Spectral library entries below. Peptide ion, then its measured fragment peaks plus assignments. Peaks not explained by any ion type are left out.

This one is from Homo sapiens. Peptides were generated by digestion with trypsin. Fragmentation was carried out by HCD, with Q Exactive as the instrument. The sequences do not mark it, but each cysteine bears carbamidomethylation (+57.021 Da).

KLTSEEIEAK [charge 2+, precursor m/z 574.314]
101.108=6 <a1>, 102.055=4 <E immonium>, 129.102=100 <y1-H2O>, 130.086=8 <y1-NH3>, 147.113=16 <y1>
200.139=5 <y2-H2O>, 218.150=31 <y2>, 224.176=6 <b2-H2O>, 225.160=6 <b2-NH3>, 242.186=11 <b2>
329.182=8 <y3-H2O>, 343.234=3 <b3>, 346.125=4 <int. SEE>, 347.192=9 <y3>, 372.176=2 <int. EEI>
447.172=7 <int. TSEE>, 460.276=8 <y4>, 559.307=2 <b5>, 565.308=11 <p-H2O²⁺>, 565.802=11 <p-NH3²⁺>
589.319=5 <y5>, 688.351=7 <b6>, 718.360=5 <y6>, 783.423=2 <b7-H2O>, 801.435=8 <b7>
805.392=18 <y7>, 888.428=6 <y8-H2O>, 906.440=80 <y8>, 912.466=4 <b8-H2O>, 930.476=15 <b8>
1001.513=8 <b9>, 1019.524=40 <y9>
Match probability: 99%

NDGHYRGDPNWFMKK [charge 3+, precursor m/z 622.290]
110.071=20 <H immonium>, 120.081=21 <F immonium>, 129.102=100 <y1-H2O>, 130.086=33 <y1-NH3>, 147.113=46 <y1>
159.091=29 <W immonium>, 230.077=18 <b2>, 275.208=17 <y2>, 449.675=17 <b8-NH3²⁺>, 458.188=31 <b8²⁺>
475.749=28 <y7²⁺>, 553.316=16 <y4>, 563.735=15 <b10²⁺>, 656.775=19 <b11²⁺>, 721.354=15 <y11²⁺>
818.398=41 <y13²⁺>, 915.367=23 <b8>, 950.490=50 <y7>
Match probability: 99%

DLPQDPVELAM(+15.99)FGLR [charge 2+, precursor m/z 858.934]
175.118=6 <y1>, 198.123=10 <int. PQ-CO>, 201.123=13 <a2>, 226.118=39 <int. PQ>, 229.118=6 <b2>
244.092=8 <int. QD>, 326.170=5 <b3>, 341.145=100 <int. PQD>, 345.224=5 <y3>, 492.293=6 <y4>
537.264=4 <int. PQDPV>, 574.808=5 <y10²⁺>, 639.327=5 <y5>, 646.366=7 <y6-CH4SO>, 666.307=4 <b6>
710.363=15 <y6>, 712.878=11 <y13-CH4SO²⁺>, 736.365=7 <y13-NH3²⁺>, 744.877=29 <y13²⁺>, 759.450=5 <y7-CH4SO>
823.447=14 <y7>, 888.492=8 <y8-CH4SO>, 952.490=17 <y8>, 1051.555=5 <y9>, 1084.612=63 <y10-CH4SO>
1148.610=83 <y10>, 1199.639=26 <y11-CH4SO>, 1263.636=40 <y11>, 1391.691=5 <y12>, 1488.743=4 <y13>
Match probability: 99%

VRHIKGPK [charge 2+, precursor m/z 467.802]
110.071=9 <H immonium>, 129.102=62 <y1-H2O>, 147.113=34 <y1>, 155.081=33 <int. GP>, 226.154=9 <y2-H2O>
239.151=17 <b2-NH3>, 244.165=48 <y2>, 256.177=12 <b2>, 283.176=14 <y3-H2O>, 301.186=85 <y3>
340.215=8 <y6²⁺>, 429.279=15 <y4>, 458.796=66 <p-H2O²⁺>, 459.289=37 <p-NH3²⁺>, 478.323=12 <a4>
506.318=14 <b4>, 634.412=100 <b5>, 673.422=11 <b6-H2O>, 679.424=10 <y6>, 691.435=36 <b6>
Match probability: 99%